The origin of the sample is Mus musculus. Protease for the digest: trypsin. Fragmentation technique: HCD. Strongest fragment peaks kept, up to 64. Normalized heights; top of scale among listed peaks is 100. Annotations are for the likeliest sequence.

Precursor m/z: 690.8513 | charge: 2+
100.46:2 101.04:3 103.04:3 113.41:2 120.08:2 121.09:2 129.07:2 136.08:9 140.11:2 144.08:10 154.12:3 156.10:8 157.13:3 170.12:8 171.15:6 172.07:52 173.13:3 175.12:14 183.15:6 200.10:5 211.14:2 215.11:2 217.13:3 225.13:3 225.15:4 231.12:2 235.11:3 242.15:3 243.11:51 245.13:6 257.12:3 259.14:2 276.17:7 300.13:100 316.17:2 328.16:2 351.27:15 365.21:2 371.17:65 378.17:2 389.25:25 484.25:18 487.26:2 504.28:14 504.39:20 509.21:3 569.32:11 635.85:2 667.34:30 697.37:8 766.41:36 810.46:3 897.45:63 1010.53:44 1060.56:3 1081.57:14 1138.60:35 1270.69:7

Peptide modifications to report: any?
Yes, the peptide bears carbamylation on the N-terminus.

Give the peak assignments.
175.12: y1 | 276.17: y2 | 389.25: y3 | 504.28: y4 | 667.34: y5 | 766.41: y6 | 897.45: y7 | 1010.53: y8 | 1081.57: y9 | 1138.60: y10 | 101.04: b1 | 172.07: b2 | 243.11: b3 | 300.13: b4 | 371.17: b5 | 484.25: b6 | 259.14: y2-NH3 | 487.26: y4-NH3 | 144.08: a2 | 215.11: a3 | 129.07: int(AG) | 200.10: int(AAG) | 231.12: int(MV) | 242.15: int(GAL) | 245.13: int(LM) | 316.17: int(ALM) | 378.17: int(VYD) | 509.21: int(MVYD) | 136.08: imm. Y

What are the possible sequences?
[Carbamyl]-GAAGALMVYDITR (90%)

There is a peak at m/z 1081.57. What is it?
m/z 1081.57 is y9: the last 9 residues (ALMVYDITR), charge 1+.

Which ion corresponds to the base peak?
Peak at m/z 300.13, assigned b4: the first 4 residues (GAAG), charge 1+.